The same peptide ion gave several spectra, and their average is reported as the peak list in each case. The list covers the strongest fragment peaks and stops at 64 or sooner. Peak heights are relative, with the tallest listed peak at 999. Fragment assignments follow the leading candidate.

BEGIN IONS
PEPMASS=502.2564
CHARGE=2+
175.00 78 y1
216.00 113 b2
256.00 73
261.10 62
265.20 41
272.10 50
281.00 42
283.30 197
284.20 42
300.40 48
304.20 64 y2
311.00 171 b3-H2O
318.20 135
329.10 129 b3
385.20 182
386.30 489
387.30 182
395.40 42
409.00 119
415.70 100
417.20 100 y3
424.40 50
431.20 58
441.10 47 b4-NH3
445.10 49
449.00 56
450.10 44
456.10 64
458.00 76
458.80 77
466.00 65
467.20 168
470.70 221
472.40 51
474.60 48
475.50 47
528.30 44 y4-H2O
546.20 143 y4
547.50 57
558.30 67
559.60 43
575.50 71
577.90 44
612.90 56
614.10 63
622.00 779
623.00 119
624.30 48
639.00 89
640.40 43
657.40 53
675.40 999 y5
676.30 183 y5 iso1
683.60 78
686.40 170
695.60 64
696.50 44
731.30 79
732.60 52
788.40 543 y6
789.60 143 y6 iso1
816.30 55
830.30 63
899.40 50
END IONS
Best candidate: NTIEEIER, 0.99
PTMs: none | Intensity explained: 35% | Source protein: Ornithine decarboxylase (spe1, Q9UQW9) | Position in protein: 49-56 | Taxon: Schizosaccharomyces pombe

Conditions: The biological source of the sample is Schizosaccharomyces pombe. The method of fragmentation was CID. Low-resolution MS/MS; allow 0.5 m/z on fragment masses.